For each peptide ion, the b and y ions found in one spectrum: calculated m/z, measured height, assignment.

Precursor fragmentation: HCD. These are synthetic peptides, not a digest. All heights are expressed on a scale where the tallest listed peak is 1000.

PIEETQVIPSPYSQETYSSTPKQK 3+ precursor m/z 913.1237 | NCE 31
147.113 : 86 [y_1]
211.144 : 317 [b_2]
275.171 : 125 [y_2]
340.187 : 391 [b_3]
403.266 : 43 [y_3]
469.229 : 486 [b_4]
469.751 : 56 [y_8^2]
500.319 : 765 [y_4]
520.275 : 25 [y_9^2]
570.277 : 243 [b_5]
584.796 : 57 [y_10^2]
601.367 : 114 [y_5]
688.399 : 124 [y_6]
692.341 : 80 [y_12^2]
698.336 : 647 [b_6]
775.431 : 365 [y_7]
797.404 : 1000 [b_7]
822.399 : 564 [y_14^2]
865.915 : 169 [y_15^2]
910.488 : 523 [b_8]
914.442 : 841 [y_16^2]
938.494 : 288 [y_8]
970.984 : 201 [y_17^2]
1039.542 : 366 [y_9]
1094.573 : 61 [b_10]
1168.584 : 257 [y_10]
1296.643 : 85 [y_11]
1383.675 : 186 [y_12]
1546.738 : 45 [y_13]
1643.791 : 95 [y_14]
1730.823 : 37 [y_15]
1827.876 : 207 [y_16]

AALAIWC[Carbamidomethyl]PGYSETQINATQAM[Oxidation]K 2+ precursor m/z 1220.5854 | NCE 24
256.166 : 78 [b_3]
327.203 : 278 [b_4]
440.287 : 253 [b_5]
594.292 : 77 [y_5]
626.366 : 289 [b_6]
779.364 : 91 [y_14^2]
779.372 : 91 [y_7]
786.397 : 411 [b_7]
827.891 : 204 [y_15^2]
907.906 : 176 [y_16^2]
1000.946 : 254 [y_17^2]
1337.637 : 160 [y_12]
1654.774 : 1000 [y_15]
1814.805 : 232 [y_16]

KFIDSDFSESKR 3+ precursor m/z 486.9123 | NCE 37
175.119 : 473 [y_1]
195.627 : 52 [y_3^2]
260.148 : 14 [y_4^2]
276.171 : 81 [b_2]
303.214 : 90 [y_2]
303.664 : 114 [y_5^2]
377.198 : 121 [y_6^2]
389.255 : 85 [b_3]
390.246 : 577 [y_3]
434.712 : 29 [y_7^2]
478.228 : 83 [y_8^2]
504.282 : 106 [b_4]
519.289 : 426 [y_4]
535.741 : 81 [y_9^2]
591.314 : 63 [b_5]
592.283 : 45 [y_10^2]
606.321 : 1000 [y_5]
665.817 : 12 [y_11^2]
706.341 : 342 [b_6]
753.389 : 372 [y_6]
853.409 : 41 [b_7]
868.416 : 127 [y_7]
955.448 : 195 [y_8]
1070.475 : 401 [y_9]
1183.559 : 26 [y_10]

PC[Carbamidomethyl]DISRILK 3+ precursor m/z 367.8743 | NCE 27
147.113 : 368 [y_1]
187.144 : 3 [y_3^2]
258.091 : 145 [b_2]
260.197 : 104 [y_2]
265.195 : 3 [y_4^2]
308.711 : 24 [y_5^2]
365.171 : 940 [b_6^2]
365.253 : 256 [y_6^2]
373.118 : 165 [b_3]
373.281 : 33 [y_3]
421.713 : 507 [b_7^2]
422.766 : 227 [y_7^2]
478.255 : 168 [b_8^2]
486.202 : 42 [b_4]
502.781 : 1000 [y_8^2]
529.382 : 42 [y_4]
573.234 : 9 [b_5]
616.414 : 328 [y_5]
729.335 : 75 [b_6]
729.498 : 178 [y_6]
842.419 : 73 [b_7]
844.525 : 89 [y_7]

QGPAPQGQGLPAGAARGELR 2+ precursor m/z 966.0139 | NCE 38
175.119 : 898 [y_1]
186.087 : 211 [b_2]
283.140 : 654 [b_3]
288.203 : 1000 [y_2]
354.177 : 196 [b_4]
474.267 : 247 [y_4]
676.873 : 123 [y_14^2]
789.429 : 861 [y_16^2]
873.474 : 285 [y_18^2]
878.958 : 243 [b_19^2]
901.985 : 282 [y_19^2]
997.554 : 369 [y_10]
1167.659 : 123 [y_12]

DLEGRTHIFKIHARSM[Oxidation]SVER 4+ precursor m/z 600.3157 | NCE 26
175.119 : 44 [y_1]
229.118 : 55 [b_2]
401.208 : 19 [y_10^3]
405.199 : 115 [b_7^2]
443.907 : 21 [y_11^3]
461.741 : 107 [b_8^2]
476.237 : 23 [y_8^2]
492.930 : 40 [y_12^3]
530.624 : 86 [y_13^3]
535.275 : 51 [b_9^2]
544.767 : 93 [y_9^2]
576.310 : 13 [y_14^3]
587.988 : 14 [b_15^3]
599.322 : 95 [b_10^2]
601.309 : 1000 [y_10^2]
655.864 : 61 [b_11^2]
665.356 : 106 [y_11^2]
681.034 : 79 [y_17^3]
724.048 : 181 [y_18^3]
724.394 : 266 [b_12^2]
738.891 : 198 [y_12^2]
742.048 : 31 [b_19^3]
795.433 : 31 [y_13^2]
809.390 : 93 [b_7]
922.474 : 22 [b_8]

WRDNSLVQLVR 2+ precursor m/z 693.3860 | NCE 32
175.119 : 1000 [y_1]
274.187 : 97 [y_2]
343.188 : 280 [b_2]
386.690 : 59 [b_6^2]
387.271 : 110 [y_3]
436.225 : 81 [b_7^2]
458.215 : 266 [b_3]
500.254 : 169 [b_8^2]
515.330 : 174 [y_4]
556.796 : 91 [b_9^2]
572.258 : 40 [b_4]
600.346 : 120 [y_10^2]
606.330 : 22 [b_10^2]
614.398 : 169 [y_5]
659.290 : 70 [b_5]
727.482 : 158 [y_6]
772.374 : 227 [b_6]
814.515 : 169 [y_7]
871.442 : 312 [b_7]
928.557 : 334 [y_8]
999.501 : 345 [b_8]
1043.584 : 655 [y_9]
1112.585 : 229 [b_9]
1211.653 : 288 [b_10]